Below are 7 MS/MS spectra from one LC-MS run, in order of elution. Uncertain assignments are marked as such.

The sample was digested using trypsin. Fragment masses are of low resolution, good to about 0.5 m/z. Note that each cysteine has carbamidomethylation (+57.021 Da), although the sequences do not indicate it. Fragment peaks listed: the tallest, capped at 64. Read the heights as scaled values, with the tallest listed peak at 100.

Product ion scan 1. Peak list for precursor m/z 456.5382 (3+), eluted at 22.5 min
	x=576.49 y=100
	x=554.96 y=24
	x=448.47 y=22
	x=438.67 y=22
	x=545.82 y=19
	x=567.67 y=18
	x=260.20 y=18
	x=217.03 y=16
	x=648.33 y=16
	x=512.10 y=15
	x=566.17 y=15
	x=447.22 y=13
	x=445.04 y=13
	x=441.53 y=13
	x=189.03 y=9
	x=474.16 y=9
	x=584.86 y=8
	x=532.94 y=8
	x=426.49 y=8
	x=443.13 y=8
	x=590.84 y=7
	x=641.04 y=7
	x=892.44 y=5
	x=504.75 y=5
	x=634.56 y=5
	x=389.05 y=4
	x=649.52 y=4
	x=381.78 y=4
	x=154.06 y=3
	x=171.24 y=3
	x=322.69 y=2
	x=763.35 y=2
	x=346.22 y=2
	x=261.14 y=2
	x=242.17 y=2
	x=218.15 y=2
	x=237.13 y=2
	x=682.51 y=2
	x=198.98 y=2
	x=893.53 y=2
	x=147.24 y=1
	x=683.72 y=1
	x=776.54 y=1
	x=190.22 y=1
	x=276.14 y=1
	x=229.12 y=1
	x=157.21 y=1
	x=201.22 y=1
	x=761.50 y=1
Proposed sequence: SEEDMKGSEDLK
Confidence in the match: 0.99
PTMs: none | Mass error: +0.4 ppm | Backbone bonds with an ion: 5 of 11 | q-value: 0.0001 | Order not shown by the fragments: D4-K6, G7-D10, L11-K12
Peak identities: 189.03 = a2, 217.03 = b2, 260.20 = y2, 443.13 = b4-H2O, 512.10 = y9^2, 545.82 = b10-H2O^2, 554.96 = b10^2, 576.49 = y10^2, 641.04 = y11^2, 648.33 = y6, 649.52 = y6 isotope

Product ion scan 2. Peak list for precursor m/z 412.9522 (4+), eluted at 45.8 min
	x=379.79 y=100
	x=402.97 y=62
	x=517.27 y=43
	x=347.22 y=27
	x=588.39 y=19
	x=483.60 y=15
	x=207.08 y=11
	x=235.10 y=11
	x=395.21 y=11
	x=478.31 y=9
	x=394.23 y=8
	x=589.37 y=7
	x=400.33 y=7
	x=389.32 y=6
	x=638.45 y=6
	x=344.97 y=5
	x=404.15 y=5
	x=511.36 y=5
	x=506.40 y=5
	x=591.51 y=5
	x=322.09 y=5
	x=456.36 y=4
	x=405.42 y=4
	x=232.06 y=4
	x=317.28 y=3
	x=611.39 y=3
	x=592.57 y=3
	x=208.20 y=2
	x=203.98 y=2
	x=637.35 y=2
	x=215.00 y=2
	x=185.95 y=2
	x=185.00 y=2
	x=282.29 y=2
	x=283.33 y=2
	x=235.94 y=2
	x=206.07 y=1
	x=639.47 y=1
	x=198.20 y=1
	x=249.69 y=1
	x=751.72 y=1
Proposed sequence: VTNLHEGHFYEFR
Confidence in the match: 0.98
PTMs: none | Mass error: +0.2 ppm | Backbone bonds with an ion: 5 of 12 | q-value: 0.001 | Order not shown by the fragments: N3-L4, H5-E6, G7-E11, F12-R13
Peak identities: 322.09 = y2, 478.31 = y7^2, 483.60 = y11^3, 517.27 = y12^3, 611.39 = y9^2

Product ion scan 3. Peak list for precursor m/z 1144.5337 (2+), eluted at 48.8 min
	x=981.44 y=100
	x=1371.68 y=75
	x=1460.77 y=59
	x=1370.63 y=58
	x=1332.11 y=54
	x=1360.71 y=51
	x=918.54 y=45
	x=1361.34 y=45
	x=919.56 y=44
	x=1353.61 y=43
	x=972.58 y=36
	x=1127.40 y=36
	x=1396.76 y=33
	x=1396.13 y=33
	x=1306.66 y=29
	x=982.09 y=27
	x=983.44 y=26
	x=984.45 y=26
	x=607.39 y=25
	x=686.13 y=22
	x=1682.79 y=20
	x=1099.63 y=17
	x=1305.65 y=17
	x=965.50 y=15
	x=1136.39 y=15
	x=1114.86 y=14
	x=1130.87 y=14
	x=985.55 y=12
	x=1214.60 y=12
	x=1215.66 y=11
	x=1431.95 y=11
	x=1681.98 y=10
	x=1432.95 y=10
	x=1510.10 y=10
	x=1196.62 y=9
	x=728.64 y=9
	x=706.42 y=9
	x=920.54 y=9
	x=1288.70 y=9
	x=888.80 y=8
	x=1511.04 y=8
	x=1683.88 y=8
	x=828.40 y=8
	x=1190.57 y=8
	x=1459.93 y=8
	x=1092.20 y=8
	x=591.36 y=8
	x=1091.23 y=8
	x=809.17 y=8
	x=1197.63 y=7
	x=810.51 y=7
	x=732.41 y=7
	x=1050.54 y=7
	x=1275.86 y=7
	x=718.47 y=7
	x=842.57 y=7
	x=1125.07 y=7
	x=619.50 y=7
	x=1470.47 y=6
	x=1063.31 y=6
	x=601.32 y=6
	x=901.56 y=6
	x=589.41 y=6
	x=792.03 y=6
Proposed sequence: VIDKYLADGGSADTCDEFRR
Confidence in the match: 0.90
PTMs: only the fixed ones | Mass error: -0.5 ppm | Backbone bonds with an ion: 7 of 19 | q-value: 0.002 | Order not shown by the fragments: V1-D3, K4-Y5, A7-D8, G9-A12, T14-D16, E17-R20
Peak identities: 589.41 = y4-H2O, 591.36 = a5, 601.32 = b5-H2O, 607.39 = y4, 619.50 = b5, 686.13 = y12^2, 732.41 = b6, 901.56 = b8-NH3, 918.54 = b8, 965.50 = y7-H2O, 981.44 = y17^2, 983.44 = y7, 1136.39 = precursor-NH3^2, 1190.57 = b12, 1288.70 = b13-NH3, 1305.65 = b13, 1353.61 = y12-NH3, 1370.63 = y12

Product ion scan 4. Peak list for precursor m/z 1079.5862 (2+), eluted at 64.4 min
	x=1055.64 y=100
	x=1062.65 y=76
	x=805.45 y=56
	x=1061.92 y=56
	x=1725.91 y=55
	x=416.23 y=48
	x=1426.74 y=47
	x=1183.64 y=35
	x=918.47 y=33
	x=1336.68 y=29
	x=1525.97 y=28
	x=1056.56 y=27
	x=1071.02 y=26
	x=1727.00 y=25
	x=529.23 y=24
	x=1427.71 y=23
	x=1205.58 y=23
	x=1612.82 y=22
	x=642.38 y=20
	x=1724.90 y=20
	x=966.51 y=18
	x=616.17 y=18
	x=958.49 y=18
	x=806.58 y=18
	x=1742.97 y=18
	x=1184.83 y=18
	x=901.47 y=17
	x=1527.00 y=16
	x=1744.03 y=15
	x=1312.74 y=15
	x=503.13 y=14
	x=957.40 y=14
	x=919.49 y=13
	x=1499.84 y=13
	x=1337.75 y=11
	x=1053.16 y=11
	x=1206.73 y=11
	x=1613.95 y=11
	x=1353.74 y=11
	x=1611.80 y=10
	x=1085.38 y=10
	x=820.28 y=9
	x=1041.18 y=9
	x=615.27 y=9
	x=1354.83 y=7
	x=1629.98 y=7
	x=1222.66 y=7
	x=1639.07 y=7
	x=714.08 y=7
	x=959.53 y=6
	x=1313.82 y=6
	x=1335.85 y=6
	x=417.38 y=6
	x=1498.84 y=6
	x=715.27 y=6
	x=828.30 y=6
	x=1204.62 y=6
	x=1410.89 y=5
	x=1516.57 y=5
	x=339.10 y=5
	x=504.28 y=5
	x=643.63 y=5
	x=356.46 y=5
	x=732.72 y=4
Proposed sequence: QVEYLVNEKHIYLLPSGR
Confidence in the match: 0.99
PTMs: none | Mass error: -0.2 ppm | Backbone bonds with an ion: 12 of 17 | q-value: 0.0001 | Order not shown by the fragments: Q1-V2, E3-Y4, P15-R18
Peak identities: 339.10 = b3-H2O, 416.23 = y4, 417.38 = y4 isotope, 503.13 = b4-NH3, 504.28 = b4-NH3 isotope, 529.23 = y5, 615.27 = b5-H2O, 616.17 = b5-NH3, 642.38 = y6, 714.08 = y12^2, 805.45 = y7, 806.58 = y7 isotope, 820.28 = y14^2, 828.30 = b7-H2O, 901.47 = y8-NH3 or y15^2, 918.47 = y8, 919.49 = y8 isotope, 957.40 = b8-H2O, 958.49 = b8-NH3, 959.53 = b8-NH3 isotope, 966.51 = y16^2, 1055.64 = y9, 1056.56 = y9 isotope, 1183.64 = y10, 1184.83 = y10 isotope, 1222.66 = b10-H2O, 1312.74 = y11, 1313.82 = y11 isotope, 1335.85 = b11-H2O, 1336.68 = b11-NH3, 1337.75 = b11-NH3 isotope, 1353.74 = b11, 1354.83 = b11 isotope, 1426.74 = y12, 1427.71 = y12 isotope, 1498.84 = b12-H2O, 1525.97 = y13, 1527.00 = y13 isotope, 1611.80 = b13-H2O, 1612.82 = b13-NH3, 1613.95 = b13-NH3 isotope, 1629.98 = b13, 1639.07 = y14, 1724.90 = b14-H2O, 1725.91 = b14-NH3, 1727.00 = b14-NH3 isotope, 1742.97 = b14, 1744.03 = b14 isotope

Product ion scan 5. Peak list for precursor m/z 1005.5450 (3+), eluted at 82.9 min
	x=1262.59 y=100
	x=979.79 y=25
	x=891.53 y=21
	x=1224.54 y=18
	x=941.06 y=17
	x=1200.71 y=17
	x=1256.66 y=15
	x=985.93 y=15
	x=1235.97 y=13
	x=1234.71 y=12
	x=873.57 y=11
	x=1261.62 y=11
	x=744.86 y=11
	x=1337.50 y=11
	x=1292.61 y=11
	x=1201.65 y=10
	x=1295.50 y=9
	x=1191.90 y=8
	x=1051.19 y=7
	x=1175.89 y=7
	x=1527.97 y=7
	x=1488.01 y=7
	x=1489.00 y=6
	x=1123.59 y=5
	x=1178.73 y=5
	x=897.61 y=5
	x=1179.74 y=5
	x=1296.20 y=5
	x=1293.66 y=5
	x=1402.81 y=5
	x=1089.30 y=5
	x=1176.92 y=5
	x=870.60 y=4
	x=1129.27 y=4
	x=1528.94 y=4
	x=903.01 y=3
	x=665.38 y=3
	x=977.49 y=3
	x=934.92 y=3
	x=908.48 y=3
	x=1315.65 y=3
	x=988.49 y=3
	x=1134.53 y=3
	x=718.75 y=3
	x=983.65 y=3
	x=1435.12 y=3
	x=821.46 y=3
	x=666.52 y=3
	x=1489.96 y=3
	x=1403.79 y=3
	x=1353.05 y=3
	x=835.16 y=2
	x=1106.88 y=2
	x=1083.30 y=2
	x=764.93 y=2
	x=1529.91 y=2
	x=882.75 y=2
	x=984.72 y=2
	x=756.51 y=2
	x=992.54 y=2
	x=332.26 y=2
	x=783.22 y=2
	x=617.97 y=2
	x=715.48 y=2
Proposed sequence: LRSLFSSAENEPPVPLVGNWRPPQPVK
Confidence in the match: 0.90
PTMs: none | Mass error: -0.2 ppm | Backbone bonds with an ion: 7 of 26 | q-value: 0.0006 | Order not shown by the fragments: L1-E11, P12-V14, P15-V17, G18-W20, P23-V26
Peak identities: 665.38 = y6, 744.86 = y13^2, 821.46 = y7, 1175.89 = b21^2, 1178.73 = y10, 1224.54 = b22^2, 1234.71 = b11, 1435.12 = b26^2, 1488.01 = y13, 1489.00 = y13 isotope, 1527.97 = b14, 1528.94 = b14 isotope

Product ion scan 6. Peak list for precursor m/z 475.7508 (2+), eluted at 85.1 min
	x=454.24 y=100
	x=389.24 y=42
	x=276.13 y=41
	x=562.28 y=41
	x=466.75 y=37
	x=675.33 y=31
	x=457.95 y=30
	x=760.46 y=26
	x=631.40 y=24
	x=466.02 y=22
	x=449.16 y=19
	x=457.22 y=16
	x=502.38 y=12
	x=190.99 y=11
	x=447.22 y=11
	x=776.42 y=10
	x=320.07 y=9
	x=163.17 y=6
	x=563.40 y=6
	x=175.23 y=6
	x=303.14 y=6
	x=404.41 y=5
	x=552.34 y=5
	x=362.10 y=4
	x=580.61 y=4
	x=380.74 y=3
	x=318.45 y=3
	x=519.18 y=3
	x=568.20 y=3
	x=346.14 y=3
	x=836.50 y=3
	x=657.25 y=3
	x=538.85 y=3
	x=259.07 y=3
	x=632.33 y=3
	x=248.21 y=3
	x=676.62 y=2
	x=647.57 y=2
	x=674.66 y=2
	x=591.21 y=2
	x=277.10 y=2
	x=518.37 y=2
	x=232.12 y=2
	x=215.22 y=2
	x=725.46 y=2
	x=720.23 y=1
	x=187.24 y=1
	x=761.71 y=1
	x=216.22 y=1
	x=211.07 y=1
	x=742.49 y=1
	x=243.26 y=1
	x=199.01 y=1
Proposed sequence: TFAELVDR
Confidence in the match: 0.35
Peak identities: 175.23 = y1, 303.14 = b3-NH3, 320.07 = b3, 389.24 = y3, 449.16 = b4, 466.75 = precursor-H2O^2, 502.38 = y4, 562.28 = b5, 563.40 = b5 isotope, 631.40 = y5, 632.33 = y5 isotope, 776.42 = b7

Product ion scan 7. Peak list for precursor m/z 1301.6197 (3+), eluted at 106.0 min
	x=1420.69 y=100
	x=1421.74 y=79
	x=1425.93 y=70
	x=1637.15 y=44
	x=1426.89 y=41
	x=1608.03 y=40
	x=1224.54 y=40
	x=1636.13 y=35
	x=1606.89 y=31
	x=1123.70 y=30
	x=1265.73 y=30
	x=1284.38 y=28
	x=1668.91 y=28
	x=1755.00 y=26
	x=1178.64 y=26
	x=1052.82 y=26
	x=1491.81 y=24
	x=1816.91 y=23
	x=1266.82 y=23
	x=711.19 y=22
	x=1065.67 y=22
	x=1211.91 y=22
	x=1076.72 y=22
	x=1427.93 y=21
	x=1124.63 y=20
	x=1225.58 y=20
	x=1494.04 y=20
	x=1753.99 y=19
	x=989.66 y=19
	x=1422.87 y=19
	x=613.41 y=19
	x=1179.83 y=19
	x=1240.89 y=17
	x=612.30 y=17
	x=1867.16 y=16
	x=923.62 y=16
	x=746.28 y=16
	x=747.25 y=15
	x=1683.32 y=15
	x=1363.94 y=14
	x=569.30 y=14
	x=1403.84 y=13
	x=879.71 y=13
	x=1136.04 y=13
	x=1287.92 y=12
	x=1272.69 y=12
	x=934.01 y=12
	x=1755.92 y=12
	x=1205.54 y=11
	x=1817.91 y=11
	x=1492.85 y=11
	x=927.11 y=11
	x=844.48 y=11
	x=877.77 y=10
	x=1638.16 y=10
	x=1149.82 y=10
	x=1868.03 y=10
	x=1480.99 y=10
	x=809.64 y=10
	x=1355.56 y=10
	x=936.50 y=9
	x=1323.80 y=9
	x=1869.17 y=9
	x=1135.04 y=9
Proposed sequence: (+42.01)-SAAPGLLRQELSCPLCLQLFDAPVTAECGHSFCR
Confidence in the match: 0.99
PTMs: acetylation on the N-terminus | Mass error: +0.0 ppm | Backbone bonds with an ion: 16 of 33 | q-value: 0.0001 | Order not shown by the fragments: S1-Q9, P14-L15, C16-Q18, A26-E27, C28-H30, S31-R34
Peak identities: 569.30 = y4, 711.19 = y12^2, 877.77 = y15^2, 923.62 = y7, 936.50 = b9, 1065.67 = b10, 1123.70 = y9, 1124.63 = y9 isotope, 1178.64 = b11, 1179.83 = b11 isotope, 1224.54 = y10, 1225.58 = y10 isotope, 1265.73 = b12, 1266.82 = b12 isotope, 1323.80 = y11, 1420.69 = y12, 1421.74 = y12 isotope, 1425.93 = b13, 1426.89 = b13 isotope, 1491.81 = y13, 1492.85 = y13 isotope, 1606.89 = y14, 1608.03 = a15, 1636.13 = b15, 1637.15 = b15 isotope, 1753.99 = y15, 1755.00 = y15 isotope, 1867.16 = y16, 1868.03 = y16 isotope